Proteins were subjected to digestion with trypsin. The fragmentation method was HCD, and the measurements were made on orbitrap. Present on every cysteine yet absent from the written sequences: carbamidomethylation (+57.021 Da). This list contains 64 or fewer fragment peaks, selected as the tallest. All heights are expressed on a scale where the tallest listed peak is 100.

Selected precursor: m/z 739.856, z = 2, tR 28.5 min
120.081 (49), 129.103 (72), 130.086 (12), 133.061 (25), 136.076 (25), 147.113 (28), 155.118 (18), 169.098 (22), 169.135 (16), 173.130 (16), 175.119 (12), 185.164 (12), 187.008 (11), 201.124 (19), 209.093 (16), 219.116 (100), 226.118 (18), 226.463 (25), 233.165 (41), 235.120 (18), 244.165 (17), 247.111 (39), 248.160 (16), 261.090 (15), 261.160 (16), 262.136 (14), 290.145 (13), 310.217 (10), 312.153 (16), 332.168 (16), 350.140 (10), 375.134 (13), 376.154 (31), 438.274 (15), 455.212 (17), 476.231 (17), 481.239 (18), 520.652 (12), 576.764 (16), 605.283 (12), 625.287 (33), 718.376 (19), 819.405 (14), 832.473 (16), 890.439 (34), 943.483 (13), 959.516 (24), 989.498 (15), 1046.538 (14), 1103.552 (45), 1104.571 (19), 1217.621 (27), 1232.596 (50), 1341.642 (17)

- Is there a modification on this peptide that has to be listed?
  Yes. What should be reported: oxidation on M1.

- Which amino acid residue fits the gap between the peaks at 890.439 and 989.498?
  Difference 99.059, in line with valine (V) (residue mass 99.068).

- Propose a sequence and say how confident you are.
  M[+15.9949]VEGGVATIEDVDK (confidence 99%)

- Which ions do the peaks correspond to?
  147.11 → y1
262.14 → y2
476.23 → y4
605.28 → y5
718.38 → y6
819.41 → y7
890.44 → y8
989.50 → y9
1046.54 → y10
1103.55 → y11
1232.60 → y12
247.11 → b2
376.15 → b3
129.10 → y1-H2O
130.09 → y1-NH3
312.15 → b3-CH4SO
219.12 → a2